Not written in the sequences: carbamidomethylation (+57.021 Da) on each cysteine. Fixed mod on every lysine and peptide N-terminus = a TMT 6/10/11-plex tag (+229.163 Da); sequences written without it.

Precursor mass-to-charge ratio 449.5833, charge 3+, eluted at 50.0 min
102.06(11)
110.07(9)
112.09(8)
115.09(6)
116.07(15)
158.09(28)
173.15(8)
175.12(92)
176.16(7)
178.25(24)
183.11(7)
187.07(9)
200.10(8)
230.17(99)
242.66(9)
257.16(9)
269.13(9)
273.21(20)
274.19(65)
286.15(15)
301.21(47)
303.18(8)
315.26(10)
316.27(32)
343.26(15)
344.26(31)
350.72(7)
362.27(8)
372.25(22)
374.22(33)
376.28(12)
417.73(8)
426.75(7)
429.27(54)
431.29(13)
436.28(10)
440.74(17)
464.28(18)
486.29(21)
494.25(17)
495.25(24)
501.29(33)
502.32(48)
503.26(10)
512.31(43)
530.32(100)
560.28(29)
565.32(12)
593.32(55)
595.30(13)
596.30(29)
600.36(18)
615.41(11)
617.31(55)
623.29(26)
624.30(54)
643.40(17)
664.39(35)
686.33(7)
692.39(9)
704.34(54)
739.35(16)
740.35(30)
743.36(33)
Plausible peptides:
* AAGTLSGGEAQR | 99%
Modifications: only the fixed ones
Share of listed intensity explained: 50%
Bond coverage: 11 of 11
Organism: Desulfitobacterium hafniense
Neutral mass: 1345.728 Da
Marked peaks:
102.06  immonium E
112.09  immonium R-NH3
158.09  y1-NH3
175.12  y1
230.17  whole tag
273.21  a1
286.15  y2-NH3
301.21  b1
303.18  y2
372.25  b2
374.22  y3
429.27  b3
502.32  a4
503.26  y4
512.31  b4-H2O
530.32  b4
560.28  y5
615.41  a5
617.31  y6
643.40  b5
686.33  y7-H2O
704.34  y7

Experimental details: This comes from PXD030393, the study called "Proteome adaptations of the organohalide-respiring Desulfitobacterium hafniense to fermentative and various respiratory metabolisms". The sample is from Desulfitobacterium hafniense DCB-2. Experimental condition: strain: DCB-2; material: cells; extract: OFF-Gel peptide fraction; fraction: 07. Digested with trypsin. MS instrument: Orbitrap Fusion Lumos | fragmentation: HCD.